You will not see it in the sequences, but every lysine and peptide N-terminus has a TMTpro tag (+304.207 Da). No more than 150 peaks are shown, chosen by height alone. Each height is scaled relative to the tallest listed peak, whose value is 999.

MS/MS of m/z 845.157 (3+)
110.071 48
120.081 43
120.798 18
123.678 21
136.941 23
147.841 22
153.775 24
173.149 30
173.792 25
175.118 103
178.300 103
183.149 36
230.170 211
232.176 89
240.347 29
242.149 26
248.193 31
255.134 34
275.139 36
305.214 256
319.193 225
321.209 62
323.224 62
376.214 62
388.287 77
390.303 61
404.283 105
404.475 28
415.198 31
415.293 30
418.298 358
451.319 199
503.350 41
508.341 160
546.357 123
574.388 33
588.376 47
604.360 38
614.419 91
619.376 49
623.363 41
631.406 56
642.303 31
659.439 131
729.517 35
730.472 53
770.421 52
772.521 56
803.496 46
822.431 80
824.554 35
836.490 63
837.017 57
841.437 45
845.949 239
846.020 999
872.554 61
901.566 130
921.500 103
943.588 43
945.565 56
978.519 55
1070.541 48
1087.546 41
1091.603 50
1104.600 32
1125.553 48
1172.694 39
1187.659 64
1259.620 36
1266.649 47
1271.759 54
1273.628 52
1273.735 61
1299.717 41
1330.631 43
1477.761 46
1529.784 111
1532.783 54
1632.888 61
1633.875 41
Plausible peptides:
* LQLLEPFDKW[+31.9898]DGK (90%)
Molecular formula: C99[13C]21H188N20[15N]6O32
Calculated mass: 2532.4410 Da
Share of listed intensity explained: 27%
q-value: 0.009
Neutral mass: 2532.449 Da
Assignments: immonium F = 120.081 | intact tag = 305.214 | a1 = 390.303 | b1 = 418.298 | y1 = 451.319 | y2 = 508.341 | b2 = 546.357 | y3 = 623.363 | b3 = 659.439 | b4 = 772.521 | y4 = 841.437 | b5 = 901.566 | internal PFDKW[+31.9898]D = 1125.553 | y5 = 1273.735 | y8 = 1632.888

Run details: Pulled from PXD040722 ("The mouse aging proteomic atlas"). Organism(s): Mus musculus. Experimental condition: strain: C57BL/6J; genotype: wild type; mixed in run: ages 6, 15, 24 and 30 months. The proteins had been digested by trypsin. The spectra were recorded on Orbitrap Fusion Lumos.